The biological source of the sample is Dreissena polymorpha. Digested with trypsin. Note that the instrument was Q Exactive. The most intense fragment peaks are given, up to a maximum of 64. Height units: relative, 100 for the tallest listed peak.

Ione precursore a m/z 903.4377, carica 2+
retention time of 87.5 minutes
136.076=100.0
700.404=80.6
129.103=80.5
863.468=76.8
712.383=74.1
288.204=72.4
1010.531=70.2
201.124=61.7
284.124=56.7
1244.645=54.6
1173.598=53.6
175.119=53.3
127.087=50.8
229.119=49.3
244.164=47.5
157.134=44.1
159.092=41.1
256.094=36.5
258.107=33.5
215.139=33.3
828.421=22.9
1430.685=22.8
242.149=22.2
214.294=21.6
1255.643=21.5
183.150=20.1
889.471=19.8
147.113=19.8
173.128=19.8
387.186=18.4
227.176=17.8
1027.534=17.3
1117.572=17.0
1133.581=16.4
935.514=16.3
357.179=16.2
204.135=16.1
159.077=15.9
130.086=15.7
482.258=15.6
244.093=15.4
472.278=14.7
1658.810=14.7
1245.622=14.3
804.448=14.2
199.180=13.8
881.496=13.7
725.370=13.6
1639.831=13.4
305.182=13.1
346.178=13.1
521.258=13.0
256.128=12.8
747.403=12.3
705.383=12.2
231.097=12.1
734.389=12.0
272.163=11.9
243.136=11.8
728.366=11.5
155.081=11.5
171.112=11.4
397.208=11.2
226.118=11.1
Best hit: DLFGEAYFYPSLDLR
Certainty: 99%
Elemental formula: C86H120N18O25; Mass error: -3.5 ppm; Matched intensity: 39%; Species: Dreissena polymorpha; Observed mass: 1804.861 Da
Annotation: 136.076: immonium Y | 175.119: y1 | 201.124: a2 | 229.119: b2 | 258.107: internal GEA | 288.204: y2 | 700.404: y6 | 863.468: y7 | 1010.531: y8 | 1173.598: y9 | 1244.645: y10 | 1430.685: y12